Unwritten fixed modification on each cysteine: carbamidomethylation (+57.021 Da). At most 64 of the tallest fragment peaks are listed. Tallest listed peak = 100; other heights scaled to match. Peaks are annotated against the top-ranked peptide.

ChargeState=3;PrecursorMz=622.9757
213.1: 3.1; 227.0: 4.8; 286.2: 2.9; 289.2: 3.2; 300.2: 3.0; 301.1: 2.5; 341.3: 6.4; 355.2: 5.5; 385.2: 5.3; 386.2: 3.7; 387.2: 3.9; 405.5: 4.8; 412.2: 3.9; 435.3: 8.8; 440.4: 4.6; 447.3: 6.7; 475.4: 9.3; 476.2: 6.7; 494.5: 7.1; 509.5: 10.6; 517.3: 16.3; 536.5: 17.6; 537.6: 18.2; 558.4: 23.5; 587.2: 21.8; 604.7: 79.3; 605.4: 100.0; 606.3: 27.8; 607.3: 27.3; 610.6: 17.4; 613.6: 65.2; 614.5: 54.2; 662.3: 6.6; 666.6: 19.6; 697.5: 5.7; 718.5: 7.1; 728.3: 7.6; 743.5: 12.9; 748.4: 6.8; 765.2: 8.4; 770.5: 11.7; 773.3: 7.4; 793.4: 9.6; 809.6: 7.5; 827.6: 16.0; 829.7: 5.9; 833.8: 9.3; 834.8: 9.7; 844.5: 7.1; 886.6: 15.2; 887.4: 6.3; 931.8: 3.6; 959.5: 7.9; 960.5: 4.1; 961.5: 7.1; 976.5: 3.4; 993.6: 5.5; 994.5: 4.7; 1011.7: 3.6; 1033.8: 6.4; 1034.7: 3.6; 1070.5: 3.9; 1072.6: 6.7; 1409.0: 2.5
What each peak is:
- 743.5: y7
- 666.6: y13 2+
- 833.8: y16 2+
- 536.5: b5
- 1011.7: b10
- 793.4: b8-H2O
- 993.6: b10-H2O
Top candidate: EAATYAFGSILEGPSPEK (confidence 0.90)
Formula: C84H127N19O29
Theoretical neutral mass: 1865.9047 Da
Bonds covered: 4 of 17
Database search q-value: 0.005
Precursor neutral mass: 1865.905 Da

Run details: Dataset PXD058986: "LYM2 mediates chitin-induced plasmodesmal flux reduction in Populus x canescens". In terms of species, the sample is from Populus tremula x Populus alba. Sample details: strain: INRA 717-1B4; material: leaf; extract: chitin bead affinity pull-down, SDS-PAGE gel slice in-gel tryptic digest. For digestion, trypsin was used. What were the spectra measured on? LTQ Orbitrap Velos. Fragments were measured at unit resolution, so match them within 0.5 m/z.